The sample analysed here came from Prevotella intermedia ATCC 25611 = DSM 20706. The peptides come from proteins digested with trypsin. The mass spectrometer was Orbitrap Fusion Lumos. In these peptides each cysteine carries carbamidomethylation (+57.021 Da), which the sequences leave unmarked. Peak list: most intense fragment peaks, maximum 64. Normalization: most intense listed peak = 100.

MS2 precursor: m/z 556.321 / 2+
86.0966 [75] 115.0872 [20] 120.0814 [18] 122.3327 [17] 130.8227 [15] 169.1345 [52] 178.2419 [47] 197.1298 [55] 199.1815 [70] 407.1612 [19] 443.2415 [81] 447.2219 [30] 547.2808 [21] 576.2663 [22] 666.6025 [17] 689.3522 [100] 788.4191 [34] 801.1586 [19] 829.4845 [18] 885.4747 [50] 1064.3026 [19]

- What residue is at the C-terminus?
  Lysine, K.

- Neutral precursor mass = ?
  The expression (m/z − 1.00728) × 2 evaluates to 1110.627 Da.

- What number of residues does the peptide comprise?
  Length: 10 residues.

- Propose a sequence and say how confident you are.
  1) IIPVLEGQDK [0.99]

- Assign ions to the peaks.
  86.0966	Imm-L/I
169.1345	int. PV-CO
197.1298	int. PV
199.1815	a2
443.2415	y8(2+)
447.2219	y4
576.2663	y5
689.3522	y6
788.4191	y7
885.4747	y8

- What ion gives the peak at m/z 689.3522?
  It is y6 at m/z 689.3522: the last 6 residues (LEGQDK), charge 1+.

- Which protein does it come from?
  T9SS C-terminal target domain-containing protein (PI172_0392, A0AAD1F6E1), residues 244 to 253.